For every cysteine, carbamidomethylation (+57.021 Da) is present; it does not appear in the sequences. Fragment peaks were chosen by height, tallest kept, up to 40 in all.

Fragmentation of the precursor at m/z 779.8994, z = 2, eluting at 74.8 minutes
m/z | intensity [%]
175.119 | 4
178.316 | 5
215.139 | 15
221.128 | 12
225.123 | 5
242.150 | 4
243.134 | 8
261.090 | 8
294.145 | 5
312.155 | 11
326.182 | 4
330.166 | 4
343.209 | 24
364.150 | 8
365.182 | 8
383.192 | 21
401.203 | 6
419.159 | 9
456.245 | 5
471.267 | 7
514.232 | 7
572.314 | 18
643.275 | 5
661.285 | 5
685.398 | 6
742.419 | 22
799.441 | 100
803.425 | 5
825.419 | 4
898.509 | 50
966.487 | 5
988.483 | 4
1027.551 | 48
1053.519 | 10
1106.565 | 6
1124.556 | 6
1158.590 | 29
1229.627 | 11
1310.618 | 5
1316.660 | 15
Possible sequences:
1. ELSAMEVGGITQPAR (prob. 0.99)
Molecular formula: C65H111N19O23S
Matched intensity: 83%
Cleavages seen: 12 of 14
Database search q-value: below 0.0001
Neutral mass: 1557.784 Da
Peak annotations: 799.44 [y8] | 898.51 [y9] | 1027.55 [y10] | 1158.59 [y11] | 343.21 [y3] | 742.42 [y7] | 383.19 [b4-H2O] | 572.31 [y5] | 215.14 [a2] | 1316.66 [y13] | 1229.63 [y12] | 312.16 [b3-H2O] | 419.16 [internal-SAME] | 261.09 [internal-ME] | 243.13 [b2] | 514.23 [b5-H2O] | 471.27 [y4] | 685.40 [y6] | 401.20 [b4] | 643.28 [b6-H2O] | 661.29 [b6] | 225.12 [b2-H2O] | 330.17 [b3] | 326.18 [y3-NH3] | 175.12 [y1]

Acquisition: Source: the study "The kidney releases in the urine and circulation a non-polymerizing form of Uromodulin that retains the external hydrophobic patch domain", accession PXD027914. Sample conditions: organism: Homo sapiens; method: Orbitrap Fusion Lumos, trypsin digest, EThcD. Digestion: trypsin. Ion dissociation was performed by HCD.